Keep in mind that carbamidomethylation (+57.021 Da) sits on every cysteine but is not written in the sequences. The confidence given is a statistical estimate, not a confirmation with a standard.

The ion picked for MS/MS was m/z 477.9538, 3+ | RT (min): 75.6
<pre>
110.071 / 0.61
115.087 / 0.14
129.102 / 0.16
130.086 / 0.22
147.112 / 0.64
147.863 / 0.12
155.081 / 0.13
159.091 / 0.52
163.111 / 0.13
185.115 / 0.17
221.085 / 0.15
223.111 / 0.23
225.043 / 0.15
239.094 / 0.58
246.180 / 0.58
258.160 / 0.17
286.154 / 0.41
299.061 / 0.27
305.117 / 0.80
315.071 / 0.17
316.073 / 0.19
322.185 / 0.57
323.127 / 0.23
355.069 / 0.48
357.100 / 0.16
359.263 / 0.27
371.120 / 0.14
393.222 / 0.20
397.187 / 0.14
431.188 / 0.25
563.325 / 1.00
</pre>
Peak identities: 110.071 = immonium H; 129.102 = y1-18; 130.086 = y1-17; 147.112 = y1; 155.081 = int(GP); 159.091 = immonium W; 246.180 = y2; 258.160 = int(WV-28); 286.154 = int(WV); 322.185 = b3; 359.263 = y3; 393.222 = b4; 563.325 = b6
Candidate peptides: {"ALHALGPQWVLVK": 0.99}
Modified residues: none
Calculated mass: 1430.8398 Da
Mass error: -0.2 ppm

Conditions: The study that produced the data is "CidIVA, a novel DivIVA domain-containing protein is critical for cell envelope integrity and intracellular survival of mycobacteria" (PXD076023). Sample conditions: organism: Mycobacterium smegmatis; material: cell lysate immunoprecipitate; treatment: anti-FLAG pull-down; time: 12 h growth. Digestion protease: trypsin. The mass spectrometer used was orbitrap, with HCD as the fragmentation method.